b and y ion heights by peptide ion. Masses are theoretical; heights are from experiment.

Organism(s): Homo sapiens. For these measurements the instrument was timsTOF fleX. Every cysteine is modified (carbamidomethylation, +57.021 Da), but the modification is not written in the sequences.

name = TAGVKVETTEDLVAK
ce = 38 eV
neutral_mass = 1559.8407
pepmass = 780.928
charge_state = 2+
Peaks
#1 876.47  67 y8
#2 887.48  79 b9
#3 1005.51  100 y9
#4 1016.53  93 b10
#5 1104.58  77 y10
#6 1131.55  79 b11
#7 1232.67  93 y11

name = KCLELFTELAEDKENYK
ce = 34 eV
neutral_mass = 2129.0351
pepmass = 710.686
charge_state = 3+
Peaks
#1 892.46  67 b7
#2 921.46  52 y15^2+
#3 925.43  45 y7
#4 996.46  100 y8
#5 1001.48  40 y16^2+
#6 1021.50  95 b8
#7 1134.59  53 b9

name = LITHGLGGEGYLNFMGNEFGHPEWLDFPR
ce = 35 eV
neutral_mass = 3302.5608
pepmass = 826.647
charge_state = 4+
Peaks
#1 765.36  51 y12^2+
#2 822.38  16 y13^2+
#3 850.89  68 y14^2+
#4 916.41  66 y15^2+
#5 935.49  74 b10
#6 989.95  96 y16^2+
#7 1046.97  100 y17^2+
#8 1059.53  56 y8
#9 1098.56  19 b11

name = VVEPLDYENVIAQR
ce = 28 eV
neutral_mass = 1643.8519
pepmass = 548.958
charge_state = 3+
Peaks
#1 816.41  75 b7
#2 829.45  95 y7
#3 945.46  43 b8
#4 992.52  42 y8
#5 1059.50  100 b9
#6 1107.54  37 y9

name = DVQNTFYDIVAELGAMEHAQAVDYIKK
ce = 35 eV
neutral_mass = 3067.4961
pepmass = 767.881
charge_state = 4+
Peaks
#1 836.49  34 y7
#2 837.44  41 y15^2+
#3 868.38  36 b7
#4 901.96  93 y16^2+
#5 937.48  89 y17^2+
#6 964.55  21 y8
#7 983.41  100 b8
#8 987.01  64 y18^2+
#9 1035.58  41 y9
#10 1043.55  41 y19^2+
#11 1096.49  91 b9
#12 1101.07  10 y20^2+
#13 1172.64  68 y10
#14 1182.60  21 y21^2+
#15 1195.56  41 b10
#16 1266.60  24 b11

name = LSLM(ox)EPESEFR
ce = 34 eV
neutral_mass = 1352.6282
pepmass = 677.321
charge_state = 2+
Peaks
#1 816.38  73 b7
#2 893.40  39 y7
#3 1032.46  69 b9
#4 1040.44  100 y8
#5 1153.52  19 y9
#6 1240.55  44 y10

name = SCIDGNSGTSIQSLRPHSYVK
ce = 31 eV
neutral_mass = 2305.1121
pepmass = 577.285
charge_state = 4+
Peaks
#1 361.15  21 b3
#2 476.18  100 b4
#3 837.40  20 b16^2+
#4 949.44  35 b18^2+
#5 999.57  8 y8
#6 1086.61  44 y9

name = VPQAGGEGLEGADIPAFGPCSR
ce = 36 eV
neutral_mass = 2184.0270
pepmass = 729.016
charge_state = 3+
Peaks
#1 576.26  69 y5
#2 639.31  51 b7
#3 723.32  52 y6
#4 745.36  36 y14^2+
#5 794.36  54 y7
#6 809.42  29 b9
#7 891.41  60 y8
#8 895.41  71 y18^2+
#9 938.46  100 b10
#10 995.48  45 b11
#11 1004.50  29 y9
#12 1066.52  61 b12
#13 1119.53  12 y10
#14 1181.54  99 b13
#15 1294.63  29 b14